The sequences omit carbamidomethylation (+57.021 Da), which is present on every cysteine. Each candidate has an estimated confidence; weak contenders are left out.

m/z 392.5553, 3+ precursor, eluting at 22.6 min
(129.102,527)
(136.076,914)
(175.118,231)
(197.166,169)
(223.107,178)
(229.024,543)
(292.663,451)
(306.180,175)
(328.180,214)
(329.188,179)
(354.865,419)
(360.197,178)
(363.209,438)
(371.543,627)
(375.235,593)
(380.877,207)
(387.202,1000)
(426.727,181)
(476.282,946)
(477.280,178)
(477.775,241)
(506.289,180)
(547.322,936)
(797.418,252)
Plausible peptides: {"KLHSYATSIR": "almost certain, 99%"}
Elemental formula: C52H86N16O15
Error: -1.5 ppm
Share of listed intensity explained: 39%
Backbone bonds with an ion: 5 of 9
Taxon: Homo sapiens
Ions assigned:
136.076,Imm-Y
175.118,y1
375.235,y3
476.282,y4
547.322,y5
797.418,y7

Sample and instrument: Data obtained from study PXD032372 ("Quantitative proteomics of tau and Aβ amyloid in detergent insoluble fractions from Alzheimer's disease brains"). Species: Homo sapiens. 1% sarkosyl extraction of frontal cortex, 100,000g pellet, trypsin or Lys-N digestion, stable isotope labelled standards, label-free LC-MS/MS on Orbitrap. The sample: material: frontal cortex; clinical group: Alzheimer's disease. Proteins were subjected to digestion with Lys-N. Spectra were recorded on Orbitrap Eclipse using HCD fragmentation.